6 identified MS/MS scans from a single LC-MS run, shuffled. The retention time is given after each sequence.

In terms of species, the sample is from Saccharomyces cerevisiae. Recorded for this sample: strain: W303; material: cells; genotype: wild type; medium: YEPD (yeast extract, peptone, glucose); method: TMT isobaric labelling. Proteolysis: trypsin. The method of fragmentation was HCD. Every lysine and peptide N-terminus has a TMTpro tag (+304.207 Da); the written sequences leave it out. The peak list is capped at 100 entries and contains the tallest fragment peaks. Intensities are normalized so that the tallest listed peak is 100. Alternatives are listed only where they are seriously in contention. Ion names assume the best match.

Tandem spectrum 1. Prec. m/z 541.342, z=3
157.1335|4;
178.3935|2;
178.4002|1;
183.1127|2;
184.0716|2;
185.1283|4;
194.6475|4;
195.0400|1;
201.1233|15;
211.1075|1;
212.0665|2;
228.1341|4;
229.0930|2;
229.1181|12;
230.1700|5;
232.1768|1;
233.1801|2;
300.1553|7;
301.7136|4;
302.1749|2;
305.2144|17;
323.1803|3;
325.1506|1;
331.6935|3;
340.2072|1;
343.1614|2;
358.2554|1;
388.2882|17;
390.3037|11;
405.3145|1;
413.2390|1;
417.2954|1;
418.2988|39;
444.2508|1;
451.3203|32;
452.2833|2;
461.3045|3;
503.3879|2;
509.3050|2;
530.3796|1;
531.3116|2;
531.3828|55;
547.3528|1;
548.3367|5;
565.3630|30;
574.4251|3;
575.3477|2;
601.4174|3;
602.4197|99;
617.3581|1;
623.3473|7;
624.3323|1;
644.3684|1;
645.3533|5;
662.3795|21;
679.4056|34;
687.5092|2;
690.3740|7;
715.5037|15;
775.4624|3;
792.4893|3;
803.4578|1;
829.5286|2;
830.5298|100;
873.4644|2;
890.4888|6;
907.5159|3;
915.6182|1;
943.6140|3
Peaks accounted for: y1 at 451.3203, y2 at 565.3630, y3 at 679.4056, y3++ at 340.2072, y4 at 792.4893, y5 at 907.5159, b1 at 418.2988, b2 at 531.3828, b3 at 602.4197, b4 at 715.5037, b5 at 830.5298, b6 at 943.6140, y2-H2O at 547.3528, y2-NH3 at 548.3367, y3-NH3 at 662.3795, y3-NH3++ at 331.6935, y4-NH3 at 775.4624, y5-NH3 at 890.4888, a1 at 390.3037, a2 at 503.3879, a3 at 574.4251, a4 at 687.5092, a6 at 915.6182, int(IA-CO) at 157.1335, int(IA) at 185.1283, int(ID-CO) at 201.1233, int(IN) at 228.1341, int(NN) at 229.0930, int(ID) at 229.1181, int(AID) at 300.1553, int(DIN) at 343.1614, int(IAID) at 413.2390, cleaved tag at 305.2144
Leading candidate: IIAIDINNK
Match probability: 0.99
tR = 46.8 min

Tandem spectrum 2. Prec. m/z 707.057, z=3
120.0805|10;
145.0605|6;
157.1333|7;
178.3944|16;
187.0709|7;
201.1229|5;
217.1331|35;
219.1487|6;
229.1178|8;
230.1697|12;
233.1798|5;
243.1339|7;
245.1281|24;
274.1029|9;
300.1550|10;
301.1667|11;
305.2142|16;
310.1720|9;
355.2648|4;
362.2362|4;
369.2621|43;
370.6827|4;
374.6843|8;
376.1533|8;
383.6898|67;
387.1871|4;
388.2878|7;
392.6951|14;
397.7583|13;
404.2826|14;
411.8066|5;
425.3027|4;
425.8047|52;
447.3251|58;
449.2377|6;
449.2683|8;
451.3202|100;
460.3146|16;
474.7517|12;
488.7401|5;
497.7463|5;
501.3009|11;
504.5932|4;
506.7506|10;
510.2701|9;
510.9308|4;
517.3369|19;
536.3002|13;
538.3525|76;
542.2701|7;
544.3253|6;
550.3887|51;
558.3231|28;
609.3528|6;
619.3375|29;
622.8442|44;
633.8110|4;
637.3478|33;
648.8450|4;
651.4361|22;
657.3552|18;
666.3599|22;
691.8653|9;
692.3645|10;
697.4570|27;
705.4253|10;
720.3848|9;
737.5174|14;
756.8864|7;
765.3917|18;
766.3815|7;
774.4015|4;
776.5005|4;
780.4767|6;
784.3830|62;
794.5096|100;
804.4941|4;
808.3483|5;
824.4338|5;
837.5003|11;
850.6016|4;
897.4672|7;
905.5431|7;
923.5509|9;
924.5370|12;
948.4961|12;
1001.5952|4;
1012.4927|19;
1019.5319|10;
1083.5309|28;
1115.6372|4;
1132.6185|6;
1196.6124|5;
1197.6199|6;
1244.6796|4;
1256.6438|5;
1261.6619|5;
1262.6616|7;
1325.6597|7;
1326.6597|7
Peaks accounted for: y1 at 451.3202, y2 at 550.3887, y3 at 697.4570, y4 at 794.5096, y4++ at 397.7583, y5 at 923.5509, b1 at 362.2362, b2 at 449.2683, b3 at 536.3002, b4 at 637.3478, b5 at 784.3830, b6 at 897.4672, b7 at 1012.4927, b8 at 1083.5309, b9 at 1196.6124, b10 at 1325.6597, y4-H2O at 776.5005, y5-H2O at 905.5431, b4-H2O at 619.3375, b5-CH4SO at 720.3848, b7-CH4SO at 948.4961, b8-CH4SO at 1019.5319, b9-CH4SO at 1132.6185, b10-CH4SO at 1261.6619, a4 at 609.3528, int(IDA) at 300.1550, int(M[Oxidation]ID) at 376.1533, imm F at 120.0805, cleaved tag at 305.2142, b9 M+1 at 1197.6199, b10-CH4SO M+1 at 1262.6616, b10 M+1 at 1326.6597
Leading candidate: GSSTM[Oxidation]IDALEPFVK
Match probability: 0.99
tR = 49.4 min

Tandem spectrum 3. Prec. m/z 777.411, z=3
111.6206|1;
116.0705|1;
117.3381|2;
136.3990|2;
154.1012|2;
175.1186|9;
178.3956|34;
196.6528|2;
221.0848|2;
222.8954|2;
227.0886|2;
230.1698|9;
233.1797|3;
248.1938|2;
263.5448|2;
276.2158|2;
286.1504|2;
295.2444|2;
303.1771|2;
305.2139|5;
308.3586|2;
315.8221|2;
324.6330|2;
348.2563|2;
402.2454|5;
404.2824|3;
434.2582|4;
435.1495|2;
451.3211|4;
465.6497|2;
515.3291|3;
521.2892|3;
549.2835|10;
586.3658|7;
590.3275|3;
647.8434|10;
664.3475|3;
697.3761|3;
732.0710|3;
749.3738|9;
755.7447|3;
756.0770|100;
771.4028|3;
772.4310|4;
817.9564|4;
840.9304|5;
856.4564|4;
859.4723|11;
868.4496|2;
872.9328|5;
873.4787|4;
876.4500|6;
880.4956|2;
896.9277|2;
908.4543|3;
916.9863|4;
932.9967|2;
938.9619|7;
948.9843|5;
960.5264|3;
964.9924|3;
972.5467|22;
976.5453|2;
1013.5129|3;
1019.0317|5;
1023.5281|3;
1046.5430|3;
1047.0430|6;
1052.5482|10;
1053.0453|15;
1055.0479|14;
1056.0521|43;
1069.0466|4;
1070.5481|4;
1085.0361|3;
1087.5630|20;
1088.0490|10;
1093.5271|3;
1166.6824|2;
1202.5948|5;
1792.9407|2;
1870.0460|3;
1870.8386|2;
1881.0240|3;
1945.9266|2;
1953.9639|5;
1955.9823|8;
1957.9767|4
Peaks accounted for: y1 at 175.1186, y2 at 303.1771, y3 at 402.2454, y4 at 515.3291, y5 at 586.3658, y7 at 772.4310, y8 at 873.4787, y9 at 972.5467, y11 at 1202.5948, y12++ at 817.9564, y14++ at 948.9843, b1 at 434.2582, b2 at 549.2835, b10++ at 872.9328, b11++ at 908.4543, b12++ at 964.9924, y2-NH3 at 286.1504, y8-NH3 at 856.4564, y10-NH3 at 1070.5481, y14-CH4SO++ at 916.9863, a2 at 521.2892, prec-CH4SO+++ at 756.0770, prec-H2O+++ at 771.4028, cleaved tag at 305.2139
Leading candidate: EDM[Oxidation]KDDVTGEALVQR
Match probability: 0.99
tR = 15.2 min

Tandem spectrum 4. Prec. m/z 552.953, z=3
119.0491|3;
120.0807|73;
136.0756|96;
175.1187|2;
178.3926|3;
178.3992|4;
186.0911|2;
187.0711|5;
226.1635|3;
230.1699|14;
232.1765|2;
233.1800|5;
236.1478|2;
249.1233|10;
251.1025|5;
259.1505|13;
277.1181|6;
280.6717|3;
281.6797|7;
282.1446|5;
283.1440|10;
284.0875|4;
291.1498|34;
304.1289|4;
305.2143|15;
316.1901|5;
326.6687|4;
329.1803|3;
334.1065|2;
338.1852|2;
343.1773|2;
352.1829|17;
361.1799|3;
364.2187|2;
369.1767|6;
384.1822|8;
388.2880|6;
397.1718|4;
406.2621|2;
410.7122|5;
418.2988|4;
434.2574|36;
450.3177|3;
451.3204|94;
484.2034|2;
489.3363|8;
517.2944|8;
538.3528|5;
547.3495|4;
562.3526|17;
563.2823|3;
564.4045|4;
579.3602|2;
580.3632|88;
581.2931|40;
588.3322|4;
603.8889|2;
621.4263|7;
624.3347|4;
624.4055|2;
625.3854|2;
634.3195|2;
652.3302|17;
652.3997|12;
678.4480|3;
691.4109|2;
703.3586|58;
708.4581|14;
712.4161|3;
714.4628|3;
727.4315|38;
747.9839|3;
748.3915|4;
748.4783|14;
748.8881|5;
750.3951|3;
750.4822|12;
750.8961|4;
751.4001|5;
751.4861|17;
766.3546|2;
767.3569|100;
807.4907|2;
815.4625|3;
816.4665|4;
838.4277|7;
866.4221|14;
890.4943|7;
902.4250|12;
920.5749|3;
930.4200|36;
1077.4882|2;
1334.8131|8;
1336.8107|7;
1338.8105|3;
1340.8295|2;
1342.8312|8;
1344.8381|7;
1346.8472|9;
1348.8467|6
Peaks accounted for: y1 at 451.3204, y1++ at 226.1635, y2 at 580.3632, y3 at 727.4315, y3++ at 364.2187, y4 at 890.4943, b1 at 434.2574, b2 at 581.2931, b3 at 652.3302, b4 at 767.3569, b5 at 930.4200, b6 at 1077.4882, y2-H2O at 562.3526, y2-H2O++ at 281.6797, b2-CH4SO at 517.2944, b2-H2O at 563.2823, b3-CH4SO at 588.3322, b3-H2O at 634.3195, b4-CH4SO at 703.3586, b5-CH4SO at 866.4221, a1 at 406.2621, a3 at 624.3347, a5 at 902.4250, int(AD) at 187.0711, int(FE-CO) at 249.1233, int(FE) at 277.1181, int(M[Oxidation]AD) at 334.1065, imm F at 120.0807, imm Y at 136.0756, cleaved tag at 305.2143
Leading candidate: EM[Oxidation]ADYFEK
Match probability: 0.99
tR = 18.1 min

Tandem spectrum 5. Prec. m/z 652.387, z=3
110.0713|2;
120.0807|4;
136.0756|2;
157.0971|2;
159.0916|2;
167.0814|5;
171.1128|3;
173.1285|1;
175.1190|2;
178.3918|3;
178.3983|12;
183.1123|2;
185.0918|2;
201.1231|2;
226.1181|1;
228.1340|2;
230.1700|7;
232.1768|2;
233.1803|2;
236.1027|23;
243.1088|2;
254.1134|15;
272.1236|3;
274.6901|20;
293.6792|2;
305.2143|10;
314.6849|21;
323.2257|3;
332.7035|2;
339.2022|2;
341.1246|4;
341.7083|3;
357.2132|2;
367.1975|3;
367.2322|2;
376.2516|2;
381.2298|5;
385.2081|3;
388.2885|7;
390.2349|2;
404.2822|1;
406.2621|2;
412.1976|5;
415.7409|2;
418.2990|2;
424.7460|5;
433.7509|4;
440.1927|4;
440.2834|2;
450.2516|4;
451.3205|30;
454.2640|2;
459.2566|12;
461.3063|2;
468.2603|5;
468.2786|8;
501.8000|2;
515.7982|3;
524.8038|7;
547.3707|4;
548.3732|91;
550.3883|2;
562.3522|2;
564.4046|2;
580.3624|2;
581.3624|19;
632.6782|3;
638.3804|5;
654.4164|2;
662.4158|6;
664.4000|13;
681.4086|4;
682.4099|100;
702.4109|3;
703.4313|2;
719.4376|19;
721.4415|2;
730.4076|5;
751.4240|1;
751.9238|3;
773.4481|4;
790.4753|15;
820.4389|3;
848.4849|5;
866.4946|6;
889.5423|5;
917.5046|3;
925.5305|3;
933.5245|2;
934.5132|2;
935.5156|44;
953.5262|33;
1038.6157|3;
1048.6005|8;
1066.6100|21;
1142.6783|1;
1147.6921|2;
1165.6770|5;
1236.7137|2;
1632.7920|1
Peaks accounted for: y1 at 451.3205, y2 at 548.3732, y2++ at 274.6901, y3 at 662.4158, y4 at 719.4376, y5 at 790.4753, y6 at 889.5423, b1 at 468.2786, b2 at 581.3624, b3 at 682.4099, b5 at 866.4946, b6 at 953.5262, b7 at 1066.6100, b8 at 1165.6770, b9 at 1236.7137, y4-NH3 at 702.4109, y5-NH3 at 773.4481, b3-H2O at 664.4000, b5-H2O at 848.4849, b6-H2O at 935.5156, b7-H2O at 1048.6005, a1 at 440.2834, a3 at 654.4164, a6 at 925.5305, a7 at 1038.6157, int(PS-CO) at 157.0971, int(PS-H2O) at 167.0814, int(VA) at 171.1128, int(SL-CO) at 173.1285, int(SL-H2O) at 183.1123, int(PS) at 185.0918, int(SL) at 201.1231, int(VAG) at 228.1340, int(AGN) at 243.1088, int(PSS-H2O) at 254.1134, int(PSS) at 272.1236, int(PSSL) at 385.2081, imm Y at 136.0756, cleaved tag at 305.2143
Leading candidate: YLTPSSLVAGNPK
Match probability: 0.99
tR = 42.0 min

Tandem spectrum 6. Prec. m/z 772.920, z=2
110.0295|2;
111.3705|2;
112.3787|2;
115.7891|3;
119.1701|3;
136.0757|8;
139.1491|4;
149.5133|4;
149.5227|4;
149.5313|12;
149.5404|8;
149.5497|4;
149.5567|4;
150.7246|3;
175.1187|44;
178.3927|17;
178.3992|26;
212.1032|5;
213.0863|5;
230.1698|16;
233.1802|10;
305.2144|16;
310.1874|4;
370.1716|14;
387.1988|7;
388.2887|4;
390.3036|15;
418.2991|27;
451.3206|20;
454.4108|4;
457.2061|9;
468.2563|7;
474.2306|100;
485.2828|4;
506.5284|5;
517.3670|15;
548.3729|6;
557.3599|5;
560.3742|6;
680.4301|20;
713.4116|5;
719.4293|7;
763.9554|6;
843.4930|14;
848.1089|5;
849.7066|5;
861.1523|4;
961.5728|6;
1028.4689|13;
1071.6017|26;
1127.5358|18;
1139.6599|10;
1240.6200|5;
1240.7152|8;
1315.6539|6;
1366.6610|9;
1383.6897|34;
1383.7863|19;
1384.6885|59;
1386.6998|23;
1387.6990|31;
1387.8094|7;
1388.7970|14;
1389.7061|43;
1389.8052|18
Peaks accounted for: y1 at 175.1187, y3 at 387.1988, y4 at 474.2306, y8 at 1028.4689, y9 at 1127.5358, b1 at 418.2991, b2 at 517.3670, b3 at 680.4301, b4 at 843.4930, b6 at 1071.6017, y3-NH3 at 370.1716, y4-NH3 at 457.2061, a1 at 390.3036, imm Y at 136.0757, cleaved tag at 305.2144
Leading candidate: IVYYLDSPDR
Match probability: 0.99
tR = 36.5 min